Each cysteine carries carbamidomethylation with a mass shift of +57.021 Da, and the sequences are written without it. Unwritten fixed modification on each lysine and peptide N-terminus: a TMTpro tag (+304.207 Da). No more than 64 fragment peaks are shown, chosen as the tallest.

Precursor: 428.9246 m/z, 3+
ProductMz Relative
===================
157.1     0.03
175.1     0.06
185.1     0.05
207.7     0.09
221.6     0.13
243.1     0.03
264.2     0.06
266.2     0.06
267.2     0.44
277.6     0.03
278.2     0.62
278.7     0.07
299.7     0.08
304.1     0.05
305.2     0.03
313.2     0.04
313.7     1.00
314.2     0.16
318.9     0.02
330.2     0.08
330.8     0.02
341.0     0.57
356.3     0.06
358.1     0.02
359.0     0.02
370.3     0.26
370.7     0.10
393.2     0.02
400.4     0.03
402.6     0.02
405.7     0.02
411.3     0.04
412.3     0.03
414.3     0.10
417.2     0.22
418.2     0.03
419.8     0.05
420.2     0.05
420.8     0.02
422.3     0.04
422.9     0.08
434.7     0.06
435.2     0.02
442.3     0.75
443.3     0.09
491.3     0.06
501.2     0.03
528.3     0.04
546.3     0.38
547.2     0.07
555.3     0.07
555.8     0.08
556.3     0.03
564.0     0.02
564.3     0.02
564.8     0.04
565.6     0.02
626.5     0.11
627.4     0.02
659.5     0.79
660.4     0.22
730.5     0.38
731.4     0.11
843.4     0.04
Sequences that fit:
1. HLALELER (0.99)
Molecular formula: C51[13C]7H98N14[15N]2O16 | Precursor mass error: -0.2 ppm | Explained intensity: 69% | Cleavages seen: 7 of 7 | Organism: Streptomyces formicae | Measured neutral mass: 1283.752 Da | Order not fixed by the main ion series: none
Peaks accounted for:
175.1 → y1
304.1 → y2
417.2 → y3
546.3 → y4
659.5 → y5
330.2 → y5++
730.5 → y6
422.3 → y7++
442.3 → b1
221.6 → b1++
555.3 → b2
278.2 → b2++
626.5 → b3
313.7 → b3++
370.3 → b4++
491.3 → b6++
555.8 → b7++
528.3 → y4-H2O
414.3 → a1
418.2 → y3 isotope
443.3 → b1 isotope
547.2 → y4 isotope
627.4 → b3 isotope
660.4 → y5 isotope
731.4 → y6 isotope

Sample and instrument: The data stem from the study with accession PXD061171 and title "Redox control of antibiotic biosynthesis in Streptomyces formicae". The sample was taken from Streptomyces formicae. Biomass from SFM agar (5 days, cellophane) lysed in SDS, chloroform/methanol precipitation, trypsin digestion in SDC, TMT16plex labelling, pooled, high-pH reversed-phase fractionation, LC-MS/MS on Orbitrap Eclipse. Recorded for this sample: material: whole-cell biomass; medium: SFM agar; time: 5 days growth. Proteins were subjected to digestion with trypsin. Setup: Orbitrap Eclipse, CID. Expect fragment mass errors of up to 0.5 m/z.